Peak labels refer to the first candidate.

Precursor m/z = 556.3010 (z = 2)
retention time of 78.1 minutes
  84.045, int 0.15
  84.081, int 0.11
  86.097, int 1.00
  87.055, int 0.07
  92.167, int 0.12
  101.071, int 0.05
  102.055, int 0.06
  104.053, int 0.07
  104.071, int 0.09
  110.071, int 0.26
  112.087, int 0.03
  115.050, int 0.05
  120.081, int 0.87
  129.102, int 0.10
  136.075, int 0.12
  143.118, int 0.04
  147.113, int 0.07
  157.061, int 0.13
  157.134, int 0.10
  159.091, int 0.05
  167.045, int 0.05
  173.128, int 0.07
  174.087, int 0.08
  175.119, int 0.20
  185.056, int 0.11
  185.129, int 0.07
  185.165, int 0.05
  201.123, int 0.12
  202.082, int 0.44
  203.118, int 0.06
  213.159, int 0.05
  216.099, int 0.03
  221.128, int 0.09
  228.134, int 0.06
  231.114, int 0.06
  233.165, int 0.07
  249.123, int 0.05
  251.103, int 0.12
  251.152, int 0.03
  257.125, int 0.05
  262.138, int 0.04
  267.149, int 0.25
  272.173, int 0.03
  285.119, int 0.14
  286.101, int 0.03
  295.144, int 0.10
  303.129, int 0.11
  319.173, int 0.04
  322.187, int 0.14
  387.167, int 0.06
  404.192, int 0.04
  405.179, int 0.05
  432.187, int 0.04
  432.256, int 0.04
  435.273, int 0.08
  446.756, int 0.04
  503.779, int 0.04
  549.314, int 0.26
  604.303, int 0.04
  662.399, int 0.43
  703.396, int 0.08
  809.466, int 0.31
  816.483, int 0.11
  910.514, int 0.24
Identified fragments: 175.12 = y1 +R, 322.19 = y2 +F, 435.27 = y3 +I, 549.31 = y4 +N, 662.40 = y5 +L, 809.47 = y6 +F, 910.51 = y7 +T, 202.08 = b2 +SN, 303.13 = b3 +T, 446.76 = y7-18^2+, 503.78 = y8-18^2+, 185.06 = b2-17, 285.12 = b3-18, 286.10 = b3-17, 432.19 = b4-18, 174.09 = a2, 216.10 = int. NT, 221.13 = int. TF-28, 228.13 = int. LN, 231.11 = int. TF-18, 249.12 = int. TF, 86.10 = imm(L/I), 87.06 = imm(N), 112.09 = imm(R-17), 120.08 = imm(F)
Sequence: SNTFLNIFR - 99%
Mods: none | Monoisotopic mass: 1110.5822 Da | Precursor mass error: +4.7 ppm | Explained intensity: 61% | Cleavages seen: 7 of 8 | Protein's organism: Mus musculus | Measured neutral mass: 1110.587 Da

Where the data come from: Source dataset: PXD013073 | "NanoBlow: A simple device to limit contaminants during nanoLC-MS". Sample organism: Mus musculus. Whole mouse brain lysed in SDC, reduced/alkylated, trypsin digested, HLB-SPE cleanup; Easy-nLC 1000 with 7 cm C18-AQ column, 12 or 120 min gradients, Q Exactive positive mode, top-15 DDA HCD. Sample conditions: material: brain tryptic digest; dose: 100 ng peptide injected. Protein digestion was performed with trypsin. Acquired on Q Exactive with HCD.